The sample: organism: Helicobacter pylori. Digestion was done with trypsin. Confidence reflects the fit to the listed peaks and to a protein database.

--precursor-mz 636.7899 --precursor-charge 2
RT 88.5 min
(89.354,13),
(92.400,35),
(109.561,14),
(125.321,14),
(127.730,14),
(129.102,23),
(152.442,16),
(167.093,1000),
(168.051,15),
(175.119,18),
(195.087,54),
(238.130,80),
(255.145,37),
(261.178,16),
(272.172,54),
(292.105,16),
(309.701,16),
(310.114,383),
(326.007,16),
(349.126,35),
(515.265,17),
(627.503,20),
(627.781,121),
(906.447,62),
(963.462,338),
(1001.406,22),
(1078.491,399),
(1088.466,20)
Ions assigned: 175.119 is y1+ +R | 272.172 is y2+ +P | 906.447 is y8+ | 963.462 is y9+ +G | 1078.491 is y10+ +D | 310.114 is b2+ +H[Carbamidomethyl]D | 1001.406 is b9+ | 255.145 is y2-NH3+ | 292.105 is b2-H2O+ | 349.126 is b3-H2O+ | 167.093 is a1+ | 627.781 is precursor-H2O++
Proposed peptides:
1. H[Carbamidomethyl]DGGTSFNQPR | toss-up, 60%
2. [Carbamidomethyl]-HDGGTSFNQPR | long shot, 30%